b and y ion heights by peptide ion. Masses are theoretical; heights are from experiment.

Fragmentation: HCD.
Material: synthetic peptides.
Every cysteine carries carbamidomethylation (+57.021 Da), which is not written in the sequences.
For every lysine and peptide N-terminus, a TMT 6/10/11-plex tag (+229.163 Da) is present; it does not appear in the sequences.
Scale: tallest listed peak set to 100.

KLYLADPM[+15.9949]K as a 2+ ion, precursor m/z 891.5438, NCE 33
376.276 = 18 (y1+)
523.311 = 1 (y2+)
581.865 = 13 (b6++)
587.428 = 24 (b1+)
620.364 = 78 (y3+)
700.512 = 12 (b2+)
735.391 = 3 (y4+)
806.428 = 3 (y5+)
863.576 = 11 (b3+)
919.512 = 1 (y6+)
976.660 = 10 (b4+)
1047.697 = 7 (b5+)
1082.575 = 2 (y7+)
1162.724 = 100 (b6+)
1195.659 = 2 (y8+)

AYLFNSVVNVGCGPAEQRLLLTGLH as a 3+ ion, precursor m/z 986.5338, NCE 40
156.077 = 100 (y1+)
214.119 = 11 (y4++)
269.161 = 7 (y2+)
301.207 = 29 (b1+)
326.182 = 7 (y3+)
427.230 = 8 (y4+)
464.271 = 52 (b2+)
540.314 = 4 (y5+)
577.355 = 77 (b3+)
653.398 = 2 (y6+)
674.391 = 1 (y12++)
724.423 = 53 (b4+)
766.482 = 1 (y7+)
838.466 = 43 (b5+)
922.583 = 1 (y8+)
925.498 = 53 (b6+)
1024.567 = 24 (b7+)
1050.642 = 6 (y9+)
1123.635 = 10 (b8+)
1179.684 = 1 (y10+)
1209.644 = 2 (b20++)
1237.678 = 8 (b9+)
1250.722 = 2 (y11+)
1336.746 = 3 (b10+)
1347.774 = 5 (y12+)
1404.796 = 6 (y13+)
1564.826 = 2 (y14+)
1621.848 = 7 (y15+)
1720.916 = 1 (y16+)

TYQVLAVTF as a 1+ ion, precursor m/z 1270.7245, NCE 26
331.218 = 3 (b1+)
494.281 = 6 (b2+)
622.340 = 19 (b3+)
721.408 = 37 (b4+)
834.492 = 51 (b5+)
905.529 = 77 (b6+)
1004.598 = 100 (b7+)
1105.646 = 33 (b8+)

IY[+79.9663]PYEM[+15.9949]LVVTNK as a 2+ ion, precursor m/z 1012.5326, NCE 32
343.254 = 72 (b1+)
376.276 = 43 (y1+)
490.319 = 35 (y2+)
586.284 = 100 (b2+)
591.366 = 73 (y3+)
690.435 = 57 (y4+)
719.894 = 3 (y10++)
789.503 = 25 (y5+)
841.409 = 5 (y11++)
846.400 = 10 (b4+)
975.443 = 29 (b5+)
1049.623 = 8 (y7+)
1122.478 = 7 (b6+)
1178.665 = 3 (y8+)
1235.562 = 5 (b7+)
1334.630 = 9 (b8+)
1341.729 = 2 (y9+)
1433.699 = 9 (b9+)
1438.781 = 20 (y10+)
1648.790 = 4 (b11+)
1681.811 = 4 (y11+)

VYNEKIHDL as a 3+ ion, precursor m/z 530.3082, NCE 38
132.102 = 2 (y1+)
247.129 = 4 (y2+)
329.239 = 10 (b1+)
384.188 = 18 (y3+)
492.302 = 8 (b2+)
497.272 = 2 (y4+)
546.826 = 100 (b5++)
603.368 = 64 (b6++)
606.345 = 10 (b3+)
630.843 = 2 (y8++)
671.898 = 3 (b7++)
729.411 = 2 (b8++)
735.387 = 5 (b4+)

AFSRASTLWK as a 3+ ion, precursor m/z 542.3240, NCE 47
301.207 = 50 (b1+)
346.208 = 16 (b4++)
376.276 = 100 (y1+)
381.727 = 4 (b5++)
425.243 = 4 (b6++)
448.276 = 43 (b2+)
475.766 = 8 (b7++)
532.309 = 7 (b8++)
535.308 = 27 (b3+)
562.355 = 82 (y2+)
625.348 = 4 (b9++)
662.882 = 3 (y9++)
675.439 = 19 (y3+)
691.409 = 2 (b4+)
776.487 = 6 (y4+)
863.519 = 9 (y5+)
934.556 = 11 (y6+)
950.526 = 5 (b7+)
1063.610 = 3 (b8+)

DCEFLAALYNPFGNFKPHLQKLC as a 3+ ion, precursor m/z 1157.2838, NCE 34
179.048 = 4 (y1+)
345.197 = 32 (b1+)
505.228 = 10 (b2+)
514.300 = 3 (y6++)
562.826 = 5 (y7++)
634.270 = 40 (b3+)
649.390 = 17 (y3+)
741.455 = 17 (y8++)
777.449 = 19 (y4+)
781.339 = 66 (b4+)
814.989 = 13 (y9++)
872.011 = 6 (y10++)
890.533 = 20 (y5+)
894.423 = 59 (b5+)
900.521 = 18 (y11++)
965.460 = 63 (b6+)
1022.582 = 48 (y13++)
1027.592 = 13 (y6+)
1036.497 = 85 (b7+)
1079.603 = 12 (y14++)
1124.645 = 100 (y7+)
1149.581 = 55 (b8+)
1161.135 = 11 (y15++)
1173.603 = 31 (b16++)
1217.677 = 6 (y16++)
1253.196 = 9 (y17++)
1288.714 = 9 (y18++)
1290.659 = 6 (b18++)
1312.645 = 25 (b9+)
1426.687 = 28 (b10+)
1481.903 = 7 (y8+)
1800.036 = 4 (y11+)